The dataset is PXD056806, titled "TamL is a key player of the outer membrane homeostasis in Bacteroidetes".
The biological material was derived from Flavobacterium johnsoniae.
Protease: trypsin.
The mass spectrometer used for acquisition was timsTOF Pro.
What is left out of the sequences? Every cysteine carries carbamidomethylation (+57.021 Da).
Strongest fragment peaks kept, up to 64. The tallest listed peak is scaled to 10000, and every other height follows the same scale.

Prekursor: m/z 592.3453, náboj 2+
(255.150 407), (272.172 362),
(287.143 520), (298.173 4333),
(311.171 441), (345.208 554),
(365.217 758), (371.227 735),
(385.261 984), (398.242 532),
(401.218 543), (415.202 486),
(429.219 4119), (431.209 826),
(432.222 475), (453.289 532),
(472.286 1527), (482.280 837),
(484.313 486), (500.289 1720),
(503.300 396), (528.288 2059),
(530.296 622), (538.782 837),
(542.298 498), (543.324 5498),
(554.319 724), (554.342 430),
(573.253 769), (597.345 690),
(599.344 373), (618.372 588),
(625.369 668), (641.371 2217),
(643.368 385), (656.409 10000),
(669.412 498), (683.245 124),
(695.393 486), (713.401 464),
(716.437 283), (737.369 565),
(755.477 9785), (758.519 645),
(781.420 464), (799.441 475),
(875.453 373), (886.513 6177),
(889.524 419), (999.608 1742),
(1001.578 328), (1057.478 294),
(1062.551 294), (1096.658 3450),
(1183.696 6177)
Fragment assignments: y2 +PR = 272.17 | y3 +L = 385.26 | y4 +S = 472.29 | y5 +A = 543.32 | y6 +L = 656.41 | y7 +V = 755.48 | y8 +M = 886.51 | y9 +L = 999.61 | y10 +P = 1096.66 | b3 +SPL = 298.17 | b4 +M = 429.22 | b5 +V = 528.29 | b6 +L = 641.37 | b8 +AS = 799.44 | y2-NH3 = 255.15 | b8-H2O = 781.42 | a5 = 500.29 | precursor = 1183.70 | internal VLAS = 371.23 | internal PLMVL = 554.34
Peptide: SPLMVLASLPR
How sure: secure
Competing matches: nothing close
Cleavages seen: 9 of 10; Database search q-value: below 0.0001; Measured neutral mass: 1182.676 Da; Residues whose order the peaks leave open: P10-R11